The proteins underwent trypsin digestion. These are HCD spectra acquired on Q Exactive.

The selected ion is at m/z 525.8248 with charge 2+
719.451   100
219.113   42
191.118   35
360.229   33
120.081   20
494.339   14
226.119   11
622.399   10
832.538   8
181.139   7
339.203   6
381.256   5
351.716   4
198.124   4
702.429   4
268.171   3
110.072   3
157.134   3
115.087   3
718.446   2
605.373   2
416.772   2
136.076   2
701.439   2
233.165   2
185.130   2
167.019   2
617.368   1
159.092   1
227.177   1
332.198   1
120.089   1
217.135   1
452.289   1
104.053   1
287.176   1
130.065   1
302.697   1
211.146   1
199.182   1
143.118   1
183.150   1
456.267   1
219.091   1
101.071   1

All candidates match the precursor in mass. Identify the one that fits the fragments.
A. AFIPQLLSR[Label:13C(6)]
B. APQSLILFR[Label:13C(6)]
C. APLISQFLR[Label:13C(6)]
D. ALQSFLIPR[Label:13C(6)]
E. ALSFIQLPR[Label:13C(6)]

Answer A: AFIPQLLSR[Label:13C(6)]. The counts of b and y ions that match are 11 for A, 1 for B, 1 for C, 2 for D and 2 for E.

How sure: 99%
Assigned peaks: 101.071 is imm(Q), 120.081 is imm(F), 181.139 is y1, 183.150 is IP-CO internal, 191.118 is a2, 198.124 is PQ-CO internal, 199.182 is LL-CO internal, 211.146 is IP internal, 219.113 is b2, 226.119 is PQ internal, 227.177 is LL internal, 268.171 is y2, 302.697 is y5-H2O^2, 332.198 is b3, 339.203 is IPQ internal, 351.716 is y6-NH3^2, 360.229 is y6^2, 381.256 is y3, 416.772 is y7^2, 452.289 is IPQL internal, 494.339 is y4, 605.373 is y5-NH3, 622.399 is y5, 701.439 is y6-H2O, 702.429 is y6-NH3, 719.451 is y6, 832.538 is y7